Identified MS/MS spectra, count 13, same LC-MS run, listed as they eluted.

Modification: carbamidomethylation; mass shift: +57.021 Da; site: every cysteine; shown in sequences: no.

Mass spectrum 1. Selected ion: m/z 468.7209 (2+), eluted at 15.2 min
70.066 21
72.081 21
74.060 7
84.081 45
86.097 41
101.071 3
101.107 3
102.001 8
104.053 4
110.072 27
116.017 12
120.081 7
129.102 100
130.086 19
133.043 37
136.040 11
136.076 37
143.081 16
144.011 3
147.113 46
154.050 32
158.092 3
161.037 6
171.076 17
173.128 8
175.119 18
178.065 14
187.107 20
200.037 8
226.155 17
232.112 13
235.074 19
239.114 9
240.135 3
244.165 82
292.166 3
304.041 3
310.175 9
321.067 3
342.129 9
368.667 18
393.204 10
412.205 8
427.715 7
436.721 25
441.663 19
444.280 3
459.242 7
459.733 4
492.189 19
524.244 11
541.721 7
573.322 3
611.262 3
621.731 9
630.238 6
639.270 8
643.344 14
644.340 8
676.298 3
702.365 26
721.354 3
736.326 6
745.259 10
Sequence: SM[Oxidation]EETVPK
Confidence: secure, 99%
Matched intensity: 46%
Interpreted peaks: y1 = 147.113, y2 = 244.165, y4 = 444.280, y5 = 573.322, y6 = 702.365, b2 = 235.074, y1-H2O = 129.102, y1-NH3 = 130.086, y2-H2O = 226.155, b2-CH4SO = 171.076, parent-CH4SO^2 = 436.721, imm P = 70.066, imm V = 72.081, imm T = 74.060, imm K-NH3 = 84.081, imm K = 101.107, imm M = 104.053

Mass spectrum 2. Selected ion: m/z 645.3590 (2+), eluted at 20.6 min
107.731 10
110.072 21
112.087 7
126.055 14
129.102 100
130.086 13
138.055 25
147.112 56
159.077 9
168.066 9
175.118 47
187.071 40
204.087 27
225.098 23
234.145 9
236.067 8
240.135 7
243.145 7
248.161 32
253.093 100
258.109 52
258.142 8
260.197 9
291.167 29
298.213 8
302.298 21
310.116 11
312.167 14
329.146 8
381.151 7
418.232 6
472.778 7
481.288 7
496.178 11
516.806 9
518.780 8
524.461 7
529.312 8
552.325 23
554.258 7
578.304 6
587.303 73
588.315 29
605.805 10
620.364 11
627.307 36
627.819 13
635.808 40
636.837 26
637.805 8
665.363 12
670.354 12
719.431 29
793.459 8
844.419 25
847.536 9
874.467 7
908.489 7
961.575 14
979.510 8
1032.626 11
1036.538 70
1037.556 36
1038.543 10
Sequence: DAAANKVTVTATK
Confidence: secure, 99%
Matched intensity: 34%
Interpreted peaks: y1 = 147.112, y2 = 248.161, y6 = 620.364, y7 = 719.431, y9 = 961.575, y9^2 = 481.288, y10^2 = 516.806, y11^2 = 552.325, b2 = 187.071, b3 = 258.109, b4 = 329.146, b7 = 670.354, y1-H2O = 129.102, y1-NH3 = 130.086, y9-NH3^2 = 472.778, b6-NH3 = 554.258, a2 = 159.077, parent-NH3^2 = 636.837

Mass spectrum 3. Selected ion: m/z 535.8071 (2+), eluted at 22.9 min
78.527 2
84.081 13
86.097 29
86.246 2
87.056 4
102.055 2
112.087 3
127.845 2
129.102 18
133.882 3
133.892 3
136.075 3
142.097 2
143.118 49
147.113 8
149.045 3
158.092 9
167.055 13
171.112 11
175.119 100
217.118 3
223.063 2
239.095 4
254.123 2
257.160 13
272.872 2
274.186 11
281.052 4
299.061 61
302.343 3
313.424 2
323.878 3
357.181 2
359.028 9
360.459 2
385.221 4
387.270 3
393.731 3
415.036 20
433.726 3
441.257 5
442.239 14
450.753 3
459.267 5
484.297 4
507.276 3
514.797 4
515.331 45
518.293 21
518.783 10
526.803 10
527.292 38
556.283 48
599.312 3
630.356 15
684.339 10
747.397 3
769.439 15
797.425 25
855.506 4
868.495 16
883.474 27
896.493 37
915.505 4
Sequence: GINRDQIVR
Confidence: secure, 99%
Matched intensity: 66%
Interpreted peaks: y1 = 175.119, y2 = 274.186, y3 = 387.270, y4 = 515.331, y5 = 630.356, y6^2 = 393.731, y7^2 = 450.753, b2 = 171.112, b4 = 441.257, b5 = 556.283, b6 = 684.339, b7 = 797.425, b8 = 896.493, y1-NH3 = 158.092, y6-NH3^2 = 385.221, y7-NH3 = 883.474, y7-NH3^2 = 442.239, a2 = 143.118, a3 = 257.160, a8 = 868.495, parent-H2O^2 = 526.803, parent-NH3^2 = 527.292, imm L/I = 86.097, imm N = 87.056, imm R-NH3 = 112.087

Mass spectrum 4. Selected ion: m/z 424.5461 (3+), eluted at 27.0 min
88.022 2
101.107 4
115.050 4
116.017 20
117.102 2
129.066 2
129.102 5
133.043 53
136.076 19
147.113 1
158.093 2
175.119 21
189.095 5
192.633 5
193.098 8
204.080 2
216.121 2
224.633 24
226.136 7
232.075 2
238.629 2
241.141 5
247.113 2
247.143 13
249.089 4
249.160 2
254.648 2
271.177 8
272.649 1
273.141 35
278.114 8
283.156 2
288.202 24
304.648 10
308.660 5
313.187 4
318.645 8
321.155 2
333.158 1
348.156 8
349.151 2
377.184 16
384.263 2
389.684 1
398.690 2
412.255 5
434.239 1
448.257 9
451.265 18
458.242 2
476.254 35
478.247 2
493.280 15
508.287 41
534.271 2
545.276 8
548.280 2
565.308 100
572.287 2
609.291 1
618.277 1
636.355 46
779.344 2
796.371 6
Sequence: KTM[Oxidation]VCAGGYIR
Confidence: secure, 99%
Matched intensity: 67%
Interpreted peaks: y1 = 175.119, y2 = 288.202, y3 = 451.265, y3^2 = 226.136, y4 = 508.287, y4^2 = 254.648, y5 = 565.308, y5^2 = 283.156, y7 = 796.371, y7^2 = 398.690, b3 = 377.184, b3^2 = 189.095, b4 = 476.254, b4^2 = 238.629, b5^2 = 318.645, y1-NH3 = 158.093, y2-NH3 = 271.177, y3-NH3 = 434.239, y5-NH3 = 548.280, y7-NH3 = 779.344, b3-CH4SO = 313.187, b4-CH4SO = 412.255, b4-H2O = 458.242, b5-CH4SO = 572.287, b5-H2O = 618.277, a1 = 101.107, a4 = 448.257, internal GG = 115.050, internal AG = 129.066, internal CA-CO = 204.080, internal CA = 232.075, internal M[Oxidation]V = 247.113, internal TM[Oxidation] = 249.089, internal GGY = 278.114, internal TM[Oxidation]V = 348.156, internal AGGY = 349.151, imm C(cam) = 133.043, imm Y = 136.076

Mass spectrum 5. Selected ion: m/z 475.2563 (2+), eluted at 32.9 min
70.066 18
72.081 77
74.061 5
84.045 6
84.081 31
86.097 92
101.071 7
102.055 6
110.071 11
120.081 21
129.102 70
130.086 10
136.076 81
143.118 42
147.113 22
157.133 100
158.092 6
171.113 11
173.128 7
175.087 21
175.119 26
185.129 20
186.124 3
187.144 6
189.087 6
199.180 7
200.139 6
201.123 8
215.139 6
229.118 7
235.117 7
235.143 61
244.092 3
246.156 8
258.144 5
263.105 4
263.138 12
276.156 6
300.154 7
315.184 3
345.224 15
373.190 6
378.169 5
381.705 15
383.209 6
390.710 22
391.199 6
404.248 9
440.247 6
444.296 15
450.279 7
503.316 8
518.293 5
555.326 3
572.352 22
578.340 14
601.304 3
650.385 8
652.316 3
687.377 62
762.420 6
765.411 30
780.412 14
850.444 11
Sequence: VYDQVVAR
Confidence: probable, 90%
Matched intensity: 36%
Interpreted peaks: y1 = 175.119, y2 = 246.156, y3 = 345.224, y4 = 444.296, y5 = 572.352, y6 = 687.377, y7 = 850.444, b2 = 263.138, b3 = 378.169, y1-NH3 = 158.092, y5-NH3 = 555.326, a2 = 235.143, imm V = 72.081, imm Q-NH3 = 84.045, imm Q = 101.071, imm Y = 136.076

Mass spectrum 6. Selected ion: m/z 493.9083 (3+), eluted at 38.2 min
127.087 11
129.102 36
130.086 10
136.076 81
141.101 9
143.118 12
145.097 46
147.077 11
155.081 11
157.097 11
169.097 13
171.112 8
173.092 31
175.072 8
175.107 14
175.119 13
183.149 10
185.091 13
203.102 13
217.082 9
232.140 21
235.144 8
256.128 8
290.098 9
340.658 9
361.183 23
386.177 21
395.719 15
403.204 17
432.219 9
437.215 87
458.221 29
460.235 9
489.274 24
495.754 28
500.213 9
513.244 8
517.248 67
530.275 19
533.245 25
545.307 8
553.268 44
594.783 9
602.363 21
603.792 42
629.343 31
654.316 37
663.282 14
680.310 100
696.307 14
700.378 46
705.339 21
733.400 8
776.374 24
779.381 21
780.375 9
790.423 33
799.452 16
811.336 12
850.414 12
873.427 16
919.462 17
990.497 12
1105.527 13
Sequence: ATTTDAEGMIKEGR
Confidence: secure, 99%
Matched intensity: 33%
Interpreted peaks: y1 = 175.119, y2 = 232.140, y3 = 361.183, y4 = 489.274, y5 = 602.363, y6 = 733.400, y7 = 790.423, y7^2 = 395.719, y8 = 919.462, y8^2 = 460.235, y9 = 990.497, y9^2 = 495.754, y10 = 1105.527, y10^2 = 553.268, y11^2 = 603.792, y12^2 = 654.316, b2 = 173.092, y11-H2O^2 = 594.783, b2-H2O = 155.081, b3-H2O = 256.128, a2 = 145.097
Probably co-isolated: IPACIAGER/2 at m/z 493.76, with y4 = 432.219, y5 = 545.307, y7 = 776.374, y8 = 873.427

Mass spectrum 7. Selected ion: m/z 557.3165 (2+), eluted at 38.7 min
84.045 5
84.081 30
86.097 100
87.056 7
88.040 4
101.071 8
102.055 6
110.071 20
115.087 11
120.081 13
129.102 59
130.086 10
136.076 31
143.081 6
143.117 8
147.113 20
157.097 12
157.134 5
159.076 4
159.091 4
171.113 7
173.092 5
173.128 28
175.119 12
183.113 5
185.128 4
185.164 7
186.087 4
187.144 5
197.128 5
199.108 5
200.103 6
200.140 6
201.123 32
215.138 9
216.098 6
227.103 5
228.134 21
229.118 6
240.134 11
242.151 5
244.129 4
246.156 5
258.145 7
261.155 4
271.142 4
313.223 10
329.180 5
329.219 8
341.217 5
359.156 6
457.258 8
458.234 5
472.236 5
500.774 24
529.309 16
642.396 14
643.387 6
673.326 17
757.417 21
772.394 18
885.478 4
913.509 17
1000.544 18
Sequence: ISGVDLPREK
Confidence: secure, 99%
Matched intensity: 59%
Interpreted peaks: y1 = 147.113, y4 = 529.309, y5 = 642.396, y6 = 757.417, y8 = 913.509, y8^2 = 457.258, y9 = 1000.544, y9^2 = 500.774, b2 = 201.123, b3 = 258.145, b5 = 472.236, y1-H2O = 129.102, y1-NH3 = 130.086, b2-H2O = 183.113, b3-H2O = 240.134, a2 = 173.128, internal GV = 157.097, internal DL = 229.118, internal SGV = 244.129, internal SGVD = 359.156, imm E-H2O = 84.045, imm K-NH3 = 84.081, imm L/I = 86.097, imm D = 88.040, imm E = 102.055

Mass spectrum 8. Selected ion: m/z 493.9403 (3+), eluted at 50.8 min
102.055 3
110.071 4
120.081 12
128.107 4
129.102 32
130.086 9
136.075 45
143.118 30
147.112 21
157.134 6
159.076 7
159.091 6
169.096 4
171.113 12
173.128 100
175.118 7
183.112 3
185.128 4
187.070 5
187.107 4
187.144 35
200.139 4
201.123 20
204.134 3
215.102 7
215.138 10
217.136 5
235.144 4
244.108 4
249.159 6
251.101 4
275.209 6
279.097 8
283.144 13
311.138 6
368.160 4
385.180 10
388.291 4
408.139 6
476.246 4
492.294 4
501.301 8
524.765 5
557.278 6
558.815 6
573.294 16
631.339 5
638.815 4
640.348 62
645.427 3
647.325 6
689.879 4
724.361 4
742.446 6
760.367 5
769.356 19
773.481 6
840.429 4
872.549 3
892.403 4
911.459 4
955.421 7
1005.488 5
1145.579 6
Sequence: TVYDEVQKEIKK
Confidence: secure, 99%
Matched intensity: 53%
Interpreted peaks: y1 = 147.112, y2 = 275.209, y3 = 388.291, y5 = 645.427, y6 = 773.481, y7 = 872.549, y8^2 = 501.301, y9^2 = 558.815, y10^2 = 640.348, y11^2 = 689.879, b2 = 201.123, y1-H2O = 129.102, y1-NH3 = 130.086, y8-H2O^2 = 492.294, y10-H2O^2 = 631.339, b2-H2O = 183.112, a2 = 173.128, internal YD-CO = 251.101, internal YD = 279.097, internal YDE = 408.139, imm E = 102.055, imm Y = 136.075

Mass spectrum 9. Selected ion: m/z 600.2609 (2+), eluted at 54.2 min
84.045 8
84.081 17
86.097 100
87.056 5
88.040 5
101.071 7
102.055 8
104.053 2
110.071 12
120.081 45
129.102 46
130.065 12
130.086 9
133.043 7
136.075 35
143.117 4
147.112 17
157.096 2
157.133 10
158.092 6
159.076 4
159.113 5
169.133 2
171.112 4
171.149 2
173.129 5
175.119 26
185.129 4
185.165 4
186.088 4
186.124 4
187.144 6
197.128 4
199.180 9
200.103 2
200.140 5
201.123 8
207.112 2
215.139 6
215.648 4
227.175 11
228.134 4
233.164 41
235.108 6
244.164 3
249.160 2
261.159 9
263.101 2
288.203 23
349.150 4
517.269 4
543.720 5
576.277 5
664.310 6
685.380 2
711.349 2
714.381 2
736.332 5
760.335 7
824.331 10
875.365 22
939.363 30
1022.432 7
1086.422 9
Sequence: IFDCM[Oxidation]NDLR
Confidence: secure, 99%
Matched intensity: 54%
Interpreted peaks: y1 = 175.119, y2 = 288.203, y4 = 517.269, y5 = 664.310, y6 = 824.331, y7 = 939.363, y8 = 1086.422, y8^2 = 543.720, b2 = 261.159, y1-NH3 = 158.092, y6-CH4SO = 760.335, y7-CH4SO = 875.365, y8-CH4SO = 1022.432, a2 = 233.164, internal FD-CO = 235.108, internal FD = 263.101, imm L/I = 86.097, imm N = 87.056, imm D = 88.040, imm M = 104.053, imm F = 120.081, imm C(cam) = 133.043

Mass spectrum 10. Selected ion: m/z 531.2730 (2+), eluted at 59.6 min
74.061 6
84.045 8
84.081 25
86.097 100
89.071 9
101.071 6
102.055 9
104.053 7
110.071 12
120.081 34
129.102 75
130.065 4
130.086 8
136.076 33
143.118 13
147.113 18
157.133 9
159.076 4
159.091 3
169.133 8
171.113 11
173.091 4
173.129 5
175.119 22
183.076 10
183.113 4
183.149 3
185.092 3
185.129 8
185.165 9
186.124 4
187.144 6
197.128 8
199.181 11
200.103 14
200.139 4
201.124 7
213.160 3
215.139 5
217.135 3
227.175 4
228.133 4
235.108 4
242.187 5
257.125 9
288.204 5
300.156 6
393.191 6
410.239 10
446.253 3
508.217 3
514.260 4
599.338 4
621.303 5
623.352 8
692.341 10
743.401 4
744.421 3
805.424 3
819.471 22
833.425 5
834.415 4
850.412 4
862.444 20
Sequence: AQGLALDMSR
Confidence: secure, 99%
Matched intensity: 33%
Interpreted peaks: y1 = 175.119, y3 = 393.191, y4 = 508.217, y5 = 621.303, y6 = 692.341, y7 = 805.424, y8 = 862.444, b2 = 200.103, b3 = 257.125, b2-NH3 = 183.076, internal ALD = 300.156, imm Q-NH3 = 84.045, imm L/I = 86.097, imm Q = 101.071, imm M = 104.053

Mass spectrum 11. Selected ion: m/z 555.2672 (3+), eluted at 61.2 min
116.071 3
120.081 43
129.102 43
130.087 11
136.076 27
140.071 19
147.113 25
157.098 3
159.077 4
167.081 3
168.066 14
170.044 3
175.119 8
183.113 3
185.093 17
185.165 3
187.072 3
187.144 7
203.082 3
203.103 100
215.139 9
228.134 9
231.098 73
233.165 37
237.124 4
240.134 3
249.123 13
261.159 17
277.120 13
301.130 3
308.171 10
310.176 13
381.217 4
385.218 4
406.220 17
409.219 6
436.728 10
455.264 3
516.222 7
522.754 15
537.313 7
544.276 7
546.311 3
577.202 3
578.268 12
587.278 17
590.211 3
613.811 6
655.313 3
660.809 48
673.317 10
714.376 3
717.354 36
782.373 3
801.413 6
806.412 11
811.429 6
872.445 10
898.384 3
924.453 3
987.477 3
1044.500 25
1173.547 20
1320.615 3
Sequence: TELFEGDAKEYAYK
Confidence: secure, 99%
Matched intensity: 76%
Interpreted peaks: y1 = 147.113, y2 = 310.176, y3 = 381.217, y4 = 544.276, y5 = 673.317, y6 = 801.413, y7 = 872.445, y7^2 = 436.728, y8 = 987.477, y9 = 1044.500, y9^2 = 522.754, y10 = 1173.547, y10^2 = 587.278, y11 = 1320.615, y11^2 = 660.809, y12^2 = 717.354, b2 = 231.098, y1-H2O = 129.102, y1-NH3 = 130.087, y5-H2O = 655.313, y10-H2O^2 = 578.268, a2 = 203.103, internal EG-CO = 159.077, internal EG = 187.072, internal LF-CO = 233.165, internal FE-CO = 249.123, internal LF = 261.159, internal FE = 277.120, imm F = 120.081, imm Y = 136.076

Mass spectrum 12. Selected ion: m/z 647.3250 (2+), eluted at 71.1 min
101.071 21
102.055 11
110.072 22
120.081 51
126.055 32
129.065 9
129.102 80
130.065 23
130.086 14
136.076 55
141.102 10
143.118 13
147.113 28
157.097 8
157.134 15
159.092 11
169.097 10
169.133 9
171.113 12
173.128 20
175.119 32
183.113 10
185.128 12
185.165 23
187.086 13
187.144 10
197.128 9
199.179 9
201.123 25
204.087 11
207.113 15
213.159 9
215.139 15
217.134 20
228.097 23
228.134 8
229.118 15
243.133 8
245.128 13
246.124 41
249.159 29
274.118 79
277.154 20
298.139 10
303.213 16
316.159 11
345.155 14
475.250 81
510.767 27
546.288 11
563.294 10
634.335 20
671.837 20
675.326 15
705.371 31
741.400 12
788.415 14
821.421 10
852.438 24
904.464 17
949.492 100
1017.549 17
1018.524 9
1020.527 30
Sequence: SWAPFAAMEKR
Confidence: secure, 99%
Matched intensity: 45%
Interpreted peaks: y1 = 175.119, y2 = 303.213, y4 = 563.294, y5 = 634.335, y6 = 705.371, y7 = 852.438, y8 = 949.492, y8^2 = 475.250, y9 = 1020.527, y9^2 = 510.767, b2 = 274.118, b3 = 345.155, a2 = 246.124, internal AP-CO = 141.102, internal AP = 169.097, internal PF-CO = 217.134, internal PF = 245.128, imm E = 102.055, imm F = 120.081, imm W = 159.092

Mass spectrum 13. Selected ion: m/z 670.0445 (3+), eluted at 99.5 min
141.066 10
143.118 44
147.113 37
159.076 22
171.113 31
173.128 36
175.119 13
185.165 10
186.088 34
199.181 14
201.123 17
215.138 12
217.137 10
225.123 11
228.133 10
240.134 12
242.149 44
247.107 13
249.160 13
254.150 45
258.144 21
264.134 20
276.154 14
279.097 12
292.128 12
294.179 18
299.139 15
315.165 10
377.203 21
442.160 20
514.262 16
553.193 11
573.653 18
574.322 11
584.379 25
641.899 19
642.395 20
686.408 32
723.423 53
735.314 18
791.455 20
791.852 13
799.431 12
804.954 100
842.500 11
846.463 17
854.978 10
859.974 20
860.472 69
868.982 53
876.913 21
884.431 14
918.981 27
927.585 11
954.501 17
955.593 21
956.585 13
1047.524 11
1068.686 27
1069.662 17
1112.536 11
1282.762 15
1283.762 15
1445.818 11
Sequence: ASIQYYDVIIRPVITEK
Confidence: secure, 99%
Matched intensity: 60%
Interpreted peaks: y1 = 147.113, y2 = 276.154, y3 = 377.203, y6 = 686.408, y7 = 842.500, y8 = 955.593, y9 = 1068.686, y10^2 = 584.379, y11 = 1282.762, y11^2 = 641.899, y12 = 1445.818, y12^2 = 723.423, y13^2 = 804.954, y14^2 = 868.982, b2 = 159.076, y2-H2O = 258.144, y14-H2O^2 = 859.974, y14-NH3^2 = 860.472, b2-H2O = 141.066, b3-H2O = 254.150, internal SI-CO = 173.128, internal SI = 201.123, internal IT = 215.138, internal IQ = 242.149, internal QY-CO = 264.134, internal YD = 279.097, internal QY = 292.128, internal YYD = 442.160, y11^2+i = 642.395, y11+i = 1283.762

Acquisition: Digest: trypsin.